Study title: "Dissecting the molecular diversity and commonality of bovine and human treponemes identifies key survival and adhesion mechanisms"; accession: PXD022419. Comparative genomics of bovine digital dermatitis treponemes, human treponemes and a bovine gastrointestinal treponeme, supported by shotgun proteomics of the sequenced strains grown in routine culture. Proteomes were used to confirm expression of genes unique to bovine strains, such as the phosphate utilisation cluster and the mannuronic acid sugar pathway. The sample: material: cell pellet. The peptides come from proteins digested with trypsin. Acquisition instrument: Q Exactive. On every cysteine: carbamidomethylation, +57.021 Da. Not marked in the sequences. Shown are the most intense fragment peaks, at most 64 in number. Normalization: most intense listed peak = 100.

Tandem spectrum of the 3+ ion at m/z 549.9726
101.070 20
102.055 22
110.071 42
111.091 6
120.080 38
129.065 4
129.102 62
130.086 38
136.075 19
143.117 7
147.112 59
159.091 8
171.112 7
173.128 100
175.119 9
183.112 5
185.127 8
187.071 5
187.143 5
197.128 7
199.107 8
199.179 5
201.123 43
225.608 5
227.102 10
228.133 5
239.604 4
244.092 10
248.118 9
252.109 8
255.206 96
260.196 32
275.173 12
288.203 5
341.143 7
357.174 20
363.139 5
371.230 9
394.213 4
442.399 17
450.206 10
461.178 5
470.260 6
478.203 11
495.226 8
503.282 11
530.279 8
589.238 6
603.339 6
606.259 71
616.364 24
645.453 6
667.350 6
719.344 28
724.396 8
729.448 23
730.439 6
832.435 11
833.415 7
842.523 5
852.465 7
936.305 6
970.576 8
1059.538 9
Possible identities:
- VTPENHQIILNEIK 99%
Molecular formula: C73H122N20O23 | Calculated monoisotopic mass: 1646.8992 Da | Error: -1.9 ppm | Matched intensity: 60% | Cleavages seen: 7 of 13 | Neutral mass: 1646.896 Da | Order not shown by the fragments: V1-T2, P3-Q7, N11-E12
Fragment assignments:
| m/z | ion |
|---|---|
| 101.070 | Q immonium |
| 102.055 | E immonium |
| 110.071 | H immonium |
| 129.102 | y1-H2O |
| 130.086 | y1-NH3 |
| 147.112 | y1 |
| 173.128 | a2 |
| 183.112 | b2-H2O |
| 201.123 | b2 |
| 260.196 | y2 |
| 341.143 | internal PEN |
| 357.174 | internal LNE |
| 371.230 | y3-H2O |
| 470.260 | internal ILNE |
| 478.203 | internal PENH |
| 503.282 | y4 |
| 606.259 | internal PENHQ |
| 616.364 | y5 |
| 719.344 | internal PENHQI |
| 724.396 | y12^2+ |
| 729.448 | y6 |
| 842.523 | y7 |